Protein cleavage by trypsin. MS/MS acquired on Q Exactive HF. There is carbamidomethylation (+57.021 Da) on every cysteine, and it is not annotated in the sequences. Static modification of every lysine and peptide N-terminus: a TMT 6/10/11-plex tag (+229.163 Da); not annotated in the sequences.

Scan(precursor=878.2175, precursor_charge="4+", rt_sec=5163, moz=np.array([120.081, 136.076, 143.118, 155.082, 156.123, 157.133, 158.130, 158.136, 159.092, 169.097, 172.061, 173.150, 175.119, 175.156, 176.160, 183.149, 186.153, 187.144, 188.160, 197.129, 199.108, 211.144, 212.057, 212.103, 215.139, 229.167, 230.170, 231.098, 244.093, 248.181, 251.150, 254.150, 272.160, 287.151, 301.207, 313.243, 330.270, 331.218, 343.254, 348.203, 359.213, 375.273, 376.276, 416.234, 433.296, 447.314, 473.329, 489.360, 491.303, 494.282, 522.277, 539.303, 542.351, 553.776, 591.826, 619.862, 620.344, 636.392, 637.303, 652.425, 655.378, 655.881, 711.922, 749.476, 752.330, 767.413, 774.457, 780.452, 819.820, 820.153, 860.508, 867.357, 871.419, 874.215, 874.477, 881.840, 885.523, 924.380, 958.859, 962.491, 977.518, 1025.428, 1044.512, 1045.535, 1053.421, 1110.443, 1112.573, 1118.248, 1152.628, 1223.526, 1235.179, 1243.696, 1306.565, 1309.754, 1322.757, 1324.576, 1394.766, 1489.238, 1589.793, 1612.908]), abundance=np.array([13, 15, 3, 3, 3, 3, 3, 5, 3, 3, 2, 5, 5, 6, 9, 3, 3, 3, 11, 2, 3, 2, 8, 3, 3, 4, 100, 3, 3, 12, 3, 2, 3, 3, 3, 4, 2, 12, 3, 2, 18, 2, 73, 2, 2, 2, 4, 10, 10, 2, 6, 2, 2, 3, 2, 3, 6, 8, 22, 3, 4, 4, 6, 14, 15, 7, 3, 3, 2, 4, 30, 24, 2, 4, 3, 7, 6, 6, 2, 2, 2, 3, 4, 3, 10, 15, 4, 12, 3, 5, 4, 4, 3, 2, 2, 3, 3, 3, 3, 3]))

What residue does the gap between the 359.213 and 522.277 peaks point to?
The step is 163.064; tyrosine (Y) has residue mass 163.063 and matches it.

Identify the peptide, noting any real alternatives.
EYDDN(+0.98)GEGITIFRPLHLANKFEDK
Probability correct: 99%

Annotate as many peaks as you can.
{"376.276": "y1", "491.303": "y2", "620.344": "y3", "767.413": "y4", "619.862": "y6^2+", "1309.754": "y7", "655.378": "y7^2+", "711.922": "y8^2+", "780.452": "y9^2+", "885.523": "y11^2+", "819.820": "y17^3+", "881.840": "y19^3+", "359.213": "b1", "522.277": "b2", "637.303": "b3", "752.330": "b4", "867.357": "b5", "924.380": "b6", "1053.421": "b7", "1110.443": "b8", "1223.526": "b9", "1324.576": "b10", "1044.512": "b16^2+", "1045.535": "b23^3+", "1306.565": "b10-H2O", "331.218": "a1", "494.282": "a2", "1025.428": "a7", "183.149": "int PL-CO", "187.144": "int IT-CO", "197.129": "int IT-H2O", "211.144": "int PL", "215.139": "int IT", "244.093": "int GEG", "251.150": "int LH", "254.150": "int GIT-H2O", "272.160": "int GIT", "348.203": "int PLH", "120.081": "immonium F", "136.076": "immonium Y", "230.170": "intact tag", "655.881": "y7^2+ 13C", "820.153": "y17^3+ 13C"}

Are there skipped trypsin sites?
1 found, after K20.

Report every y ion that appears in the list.
y1, y2, y3, y4, y6, y7, y8, y9, y11, y17 and y19.

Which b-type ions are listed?
b1, b2, b3, b4, b5, b6, b7, b8, b9, b10, b16 and b23.